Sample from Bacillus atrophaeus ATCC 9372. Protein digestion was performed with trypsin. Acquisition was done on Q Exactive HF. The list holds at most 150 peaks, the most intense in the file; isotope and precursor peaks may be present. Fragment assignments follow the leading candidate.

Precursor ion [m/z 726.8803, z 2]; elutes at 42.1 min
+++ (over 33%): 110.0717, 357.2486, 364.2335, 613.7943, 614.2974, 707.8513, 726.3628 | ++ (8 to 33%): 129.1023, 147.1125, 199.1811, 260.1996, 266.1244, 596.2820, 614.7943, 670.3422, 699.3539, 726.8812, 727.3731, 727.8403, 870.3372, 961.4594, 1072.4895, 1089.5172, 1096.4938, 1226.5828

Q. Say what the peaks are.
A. 110.0717 is immonium H | 129.1023 is y_1-H2O | 147.1125 is y_1 | 199.1811 is a_2 | 260.1996 is y_2 | 266.1244 is internal-HQ | 357.2486 is y_3 | 364.2335 is b_3 | 613.7943 is y_10^2 | 614.2974 is y_10^2 isotope | 614.7943 is y_10^2 2nd isotope | 670.3422 is y_11^2 | 726.8812 is precursor^2 | 961.4594 is y_8 | 1072.4895 is y_9-NH3 | 1089.5172 is y_9 | 1096.4938 is b_9 | 1226.5828 is y_10

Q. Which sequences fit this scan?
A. IIHQEESMQPLK (99%)